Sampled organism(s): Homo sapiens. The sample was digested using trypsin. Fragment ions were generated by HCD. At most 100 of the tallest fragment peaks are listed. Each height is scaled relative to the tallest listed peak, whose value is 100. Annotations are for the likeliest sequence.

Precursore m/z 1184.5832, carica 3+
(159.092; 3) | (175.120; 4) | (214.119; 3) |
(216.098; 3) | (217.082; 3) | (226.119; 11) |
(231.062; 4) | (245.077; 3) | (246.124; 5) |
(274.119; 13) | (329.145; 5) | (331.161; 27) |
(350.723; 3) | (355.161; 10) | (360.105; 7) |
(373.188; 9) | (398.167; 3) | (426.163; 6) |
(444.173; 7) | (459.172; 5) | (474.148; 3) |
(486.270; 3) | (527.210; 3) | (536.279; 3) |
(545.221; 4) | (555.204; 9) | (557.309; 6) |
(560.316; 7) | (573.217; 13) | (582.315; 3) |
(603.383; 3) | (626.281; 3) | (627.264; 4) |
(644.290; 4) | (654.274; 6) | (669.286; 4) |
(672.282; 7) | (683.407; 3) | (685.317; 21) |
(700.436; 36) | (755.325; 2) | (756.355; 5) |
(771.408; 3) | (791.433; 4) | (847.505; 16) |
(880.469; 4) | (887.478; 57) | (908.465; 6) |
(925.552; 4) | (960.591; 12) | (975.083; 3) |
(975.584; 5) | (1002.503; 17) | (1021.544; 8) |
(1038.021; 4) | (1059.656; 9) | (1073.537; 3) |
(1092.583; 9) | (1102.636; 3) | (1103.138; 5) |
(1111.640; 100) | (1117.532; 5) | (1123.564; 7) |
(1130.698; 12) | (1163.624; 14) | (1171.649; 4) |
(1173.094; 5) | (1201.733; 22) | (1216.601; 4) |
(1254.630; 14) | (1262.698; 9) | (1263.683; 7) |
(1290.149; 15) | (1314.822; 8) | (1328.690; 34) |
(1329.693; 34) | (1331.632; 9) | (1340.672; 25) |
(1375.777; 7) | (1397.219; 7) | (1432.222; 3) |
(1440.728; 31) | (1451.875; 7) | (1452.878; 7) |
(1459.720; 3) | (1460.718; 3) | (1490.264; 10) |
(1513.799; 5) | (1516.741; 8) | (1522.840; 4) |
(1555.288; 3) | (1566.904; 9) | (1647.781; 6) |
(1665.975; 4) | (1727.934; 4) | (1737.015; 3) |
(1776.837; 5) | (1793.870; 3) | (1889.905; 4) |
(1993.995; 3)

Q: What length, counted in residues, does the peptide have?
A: It contains 34 residues.

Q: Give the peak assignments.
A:
175.120: y1 +R
560.316: y5
887.478: y8 +PMV
1002.503: y9 +D
1117.532: y10 +D
1216.601: y11 +V
1331.632: y12 +D
1459.720: y13 +K
1516.741: y14 +G
1647.781: y15 +M
1776.837: y16 +E
1889.905: y17 +L
1123.564: y21++
1173.094: y22++ +V
1254.630: y23++ +Y
1290.149: y24++ +A
1340.672: y25++ +T
1397.219: y26++ +L
1440.728: y27++ +S
1490.264: y28++ +V
214.119: b3 +GGV
329.145: b4 +D
444.173: b5 +D
573.217: b6 +E
672.282: b7 +V
1432.222: y27-NH3++
426.163: b5-H2O
555.204: b6-H2O
654.274: b7-H2O
545.221: a6
644.290: a7
360.105: int DDE
459.172: int VDDE
1460.718: y13 M+1

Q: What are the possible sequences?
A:
#1 GGVDDEVSLTAYVTAALLEMGKDVDDPMVSQGLR, probability 0.99

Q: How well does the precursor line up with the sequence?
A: theoretical_mz=1184.5796; error=+3.0 ppm.

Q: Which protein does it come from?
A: Alpha-2-macroglobulin-like protein 1 (A2ML1, A8K2U0), residues 1089 to 1122.

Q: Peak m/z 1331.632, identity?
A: It is y12 at m/z 1331.632: the last 12 residues (DVDDPMVSQGLR), charge 1+.

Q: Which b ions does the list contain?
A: b3, b4, b5, b6 and b7.